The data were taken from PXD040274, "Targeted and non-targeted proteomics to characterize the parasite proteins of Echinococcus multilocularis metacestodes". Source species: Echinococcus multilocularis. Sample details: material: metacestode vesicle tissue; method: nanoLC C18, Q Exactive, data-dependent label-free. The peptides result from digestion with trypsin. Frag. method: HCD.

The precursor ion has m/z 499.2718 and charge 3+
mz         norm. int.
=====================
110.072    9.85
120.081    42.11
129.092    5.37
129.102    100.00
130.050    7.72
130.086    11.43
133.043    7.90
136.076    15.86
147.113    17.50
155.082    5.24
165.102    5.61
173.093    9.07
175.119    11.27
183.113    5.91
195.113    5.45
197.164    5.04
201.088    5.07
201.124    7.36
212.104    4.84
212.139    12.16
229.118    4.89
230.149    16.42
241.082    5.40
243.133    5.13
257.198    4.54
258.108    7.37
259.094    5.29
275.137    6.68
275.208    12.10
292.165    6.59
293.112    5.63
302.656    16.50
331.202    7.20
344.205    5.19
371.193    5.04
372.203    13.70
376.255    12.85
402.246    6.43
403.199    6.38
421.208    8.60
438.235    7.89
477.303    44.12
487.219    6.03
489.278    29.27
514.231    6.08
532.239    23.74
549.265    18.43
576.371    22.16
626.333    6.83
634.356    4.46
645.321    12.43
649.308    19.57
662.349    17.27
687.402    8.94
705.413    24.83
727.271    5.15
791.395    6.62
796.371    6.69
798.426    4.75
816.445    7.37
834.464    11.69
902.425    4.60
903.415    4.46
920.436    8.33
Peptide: KYEQLEEVTTKK - almost certain, 99%
Modifications: none; Chemical formula: C66H110N16O23; Calculated mass: 1494.7930 Da; Intensity explained: 64%; Backbone bonds with an ion: 10 of 11; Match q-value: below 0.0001; From protein: Spectrin alpha actinin (EmuJ_000151600, A0A087VZH0); Location: 1176-1187; Protein's organism: Echinococcus multilocularis
What each peak is: 129.102 y1-H2O+; 477.303 y4+; 705.413 y6+; 532.239 b4-NH3+; 576.371 y5+; 549.265 b4+; 147.113 y1+; 662.349 b5+; 230.149 y4-H2O++; 136.076 immonium Y; 376.255 y3+; 645.321 b5-NH3+; 275.208 y2+; 834.464 y7+; 130.086 y1-NH3+; 687.402 y6-H2O+; 421.208 b3+; 920.436 b7+; 258.108 EQ internal; 816.445 y7-H2O+; 201.124 VT internal; 275.137 b4++; 791.395 b6+; 292.165 b2+; 403.199 b3-H2O+; 183.113 VT-H2O internal; 293.112 YE internal; 241.082 EE-H2O internal; 259.094 EE internal; 344.205 y6-H2O++; 243.133 LE internal; 371.193 EQL internal; 229.118 EV internal; 902.425 b7-H2O+; 257.198 y2-H2O+; 634.356 a5+; 903.415 b7-NH3+